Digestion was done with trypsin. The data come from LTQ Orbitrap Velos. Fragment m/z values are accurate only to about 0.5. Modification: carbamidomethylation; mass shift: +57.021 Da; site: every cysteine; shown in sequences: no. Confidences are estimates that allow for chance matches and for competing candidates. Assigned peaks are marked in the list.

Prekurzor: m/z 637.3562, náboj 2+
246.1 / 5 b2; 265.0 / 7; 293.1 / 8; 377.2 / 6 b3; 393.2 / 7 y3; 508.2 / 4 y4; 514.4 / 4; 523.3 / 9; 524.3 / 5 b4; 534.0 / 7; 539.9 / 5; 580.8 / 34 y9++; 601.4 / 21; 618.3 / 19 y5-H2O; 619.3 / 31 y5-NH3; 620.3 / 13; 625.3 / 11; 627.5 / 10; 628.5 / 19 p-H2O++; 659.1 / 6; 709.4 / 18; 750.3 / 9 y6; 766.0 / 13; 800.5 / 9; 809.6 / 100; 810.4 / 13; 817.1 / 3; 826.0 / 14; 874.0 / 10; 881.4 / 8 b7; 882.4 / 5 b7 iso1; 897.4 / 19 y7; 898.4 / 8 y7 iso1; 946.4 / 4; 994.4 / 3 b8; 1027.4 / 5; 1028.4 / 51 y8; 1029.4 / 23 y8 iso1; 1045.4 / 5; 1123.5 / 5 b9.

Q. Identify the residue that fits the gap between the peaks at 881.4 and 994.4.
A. Taking the difference yields 113.0, in agreement with leucine or isoleucine (L/I), residue mass 113.1.

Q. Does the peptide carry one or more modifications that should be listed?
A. Yes. The peptide carries the following: a SILAC label on K2 and a SILAC label on K10.

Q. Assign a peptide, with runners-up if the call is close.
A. IK[Label:2H(4)]MFNQDIEK[Label:2H(4)]
Estimated confidence: very strong, 99%
Runners-up: none close

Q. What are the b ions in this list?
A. b2, b3, b4, b7, b8 and b9.

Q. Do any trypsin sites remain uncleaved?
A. The peptide contains none.